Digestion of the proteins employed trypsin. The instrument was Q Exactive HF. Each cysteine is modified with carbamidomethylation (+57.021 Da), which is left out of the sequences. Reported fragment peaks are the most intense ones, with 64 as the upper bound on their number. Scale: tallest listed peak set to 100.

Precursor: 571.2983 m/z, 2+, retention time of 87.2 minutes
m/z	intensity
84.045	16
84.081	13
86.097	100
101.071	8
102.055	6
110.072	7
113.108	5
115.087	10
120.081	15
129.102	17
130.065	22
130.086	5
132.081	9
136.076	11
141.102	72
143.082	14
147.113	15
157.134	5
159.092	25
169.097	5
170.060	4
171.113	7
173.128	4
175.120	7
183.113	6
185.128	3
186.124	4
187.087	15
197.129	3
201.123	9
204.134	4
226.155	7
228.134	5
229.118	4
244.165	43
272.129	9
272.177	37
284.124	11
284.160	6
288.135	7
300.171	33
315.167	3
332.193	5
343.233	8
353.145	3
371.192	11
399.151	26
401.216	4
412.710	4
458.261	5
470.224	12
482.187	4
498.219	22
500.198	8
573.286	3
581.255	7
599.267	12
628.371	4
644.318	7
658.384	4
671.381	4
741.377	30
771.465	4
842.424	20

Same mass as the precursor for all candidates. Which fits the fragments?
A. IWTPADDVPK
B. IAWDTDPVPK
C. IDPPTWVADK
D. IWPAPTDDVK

Best fit: A
The matched b and y ions number 11 for A, 4 for B, 2 for C and 3 for D.

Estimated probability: 99%
Fragment annotation: {"y1+": 147.113, "y2+": 244.165, "y3+": 343.233, "y4+": 458.261, "y5+": 573.286, "y6+": 644.318, "y7+": 741.377, "y7++": 371.192, "y8+": 842.424, "b2+": 300.171, "b3+": 401.216, "y1-H2O+": 129.102, "y1-NH3+": 130.086, "y2-H2O+": 226.155, "y8-H2O++": 412.710, "a2+": 272.177, "int. PA-CO": 141.102, "int. PA": 169.097, "int. VP": 197.129, "int. PAD": 284.124, "int. WT": 288.135, "int. PADD": 399.151, "int. PADDV": 498.219, "K-NH3 immonium": 84.081, "L/I immonium": 86.097, "W immonium": 159.092}